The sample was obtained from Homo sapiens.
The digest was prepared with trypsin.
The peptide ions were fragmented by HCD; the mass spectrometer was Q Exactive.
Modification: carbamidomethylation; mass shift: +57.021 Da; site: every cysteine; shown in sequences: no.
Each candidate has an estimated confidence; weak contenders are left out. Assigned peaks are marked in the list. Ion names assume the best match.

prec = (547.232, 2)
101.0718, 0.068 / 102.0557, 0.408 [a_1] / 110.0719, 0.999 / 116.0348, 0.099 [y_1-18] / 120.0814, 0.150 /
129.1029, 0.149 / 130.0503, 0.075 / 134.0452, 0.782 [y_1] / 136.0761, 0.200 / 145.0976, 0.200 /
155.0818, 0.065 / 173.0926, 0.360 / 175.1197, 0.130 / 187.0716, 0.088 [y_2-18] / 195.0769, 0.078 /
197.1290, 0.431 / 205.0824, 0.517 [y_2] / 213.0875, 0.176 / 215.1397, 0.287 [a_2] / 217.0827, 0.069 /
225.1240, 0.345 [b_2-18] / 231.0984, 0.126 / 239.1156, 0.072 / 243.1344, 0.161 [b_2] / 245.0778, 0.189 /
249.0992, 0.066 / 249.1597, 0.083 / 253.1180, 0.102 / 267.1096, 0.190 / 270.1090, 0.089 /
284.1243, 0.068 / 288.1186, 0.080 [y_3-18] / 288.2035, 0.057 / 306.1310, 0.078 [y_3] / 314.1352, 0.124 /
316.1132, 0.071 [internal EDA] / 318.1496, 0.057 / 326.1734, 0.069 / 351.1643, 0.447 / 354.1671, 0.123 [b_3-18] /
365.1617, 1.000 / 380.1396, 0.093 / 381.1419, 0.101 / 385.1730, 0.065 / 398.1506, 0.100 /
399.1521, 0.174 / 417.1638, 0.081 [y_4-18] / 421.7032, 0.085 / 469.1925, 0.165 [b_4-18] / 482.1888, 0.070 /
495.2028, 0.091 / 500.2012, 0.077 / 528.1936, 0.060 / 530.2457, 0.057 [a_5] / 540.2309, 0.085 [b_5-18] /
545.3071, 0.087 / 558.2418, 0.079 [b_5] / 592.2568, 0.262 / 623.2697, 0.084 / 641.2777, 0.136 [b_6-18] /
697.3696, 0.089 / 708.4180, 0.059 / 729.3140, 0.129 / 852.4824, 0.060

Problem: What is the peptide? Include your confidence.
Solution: ELEDATETAD
Confidence in the match: very high